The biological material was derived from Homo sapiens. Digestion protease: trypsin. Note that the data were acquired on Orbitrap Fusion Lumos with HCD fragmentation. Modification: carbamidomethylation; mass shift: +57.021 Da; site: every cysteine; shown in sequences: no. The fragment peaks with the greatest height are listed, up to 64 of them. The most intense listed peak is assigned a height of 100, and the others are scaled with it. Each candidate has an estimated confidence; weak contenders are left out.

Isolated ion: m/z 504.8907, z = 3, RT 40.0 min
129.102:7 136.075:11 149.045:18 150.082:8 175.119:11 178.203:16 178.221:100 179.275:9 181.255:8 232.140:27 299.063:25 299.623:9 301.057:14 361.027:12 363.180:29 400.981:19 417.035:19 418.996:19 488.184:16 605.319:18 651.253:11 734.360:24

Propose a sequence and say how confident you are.
CPTEYQEK[+114.0429]MGR (0.99)

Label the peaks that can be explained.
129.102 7 ?
136.075 11 Y immonium
149.045 18 ?
150.082 8 ?
175.119 11 y1
178.203 16 ?
178.221 100 ?
179.275 9 ?
181.255 8 ?
232.140 27 y2
299.063 25 ?
299.623 9 ?
301.057 14 ?
361.027 12 ?
363.180 29 y3
400.981 19 ?
417.035 19 ?
418.996 19 ?
488.184 16 b4
605.319 18 y4
651.253 11 b5
734.360 24 y5

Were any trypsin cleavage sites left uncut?
Count: 0.

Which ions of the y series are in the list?
y1, y2, y3, y4 and y5.

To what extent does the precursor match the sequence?
Calculation gives m/z 504.8905, hence an error of +0.4 ppm.

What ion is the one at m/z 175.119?
What appears at m/z 175.119 is y1, namely the last residue (R), charge 1+.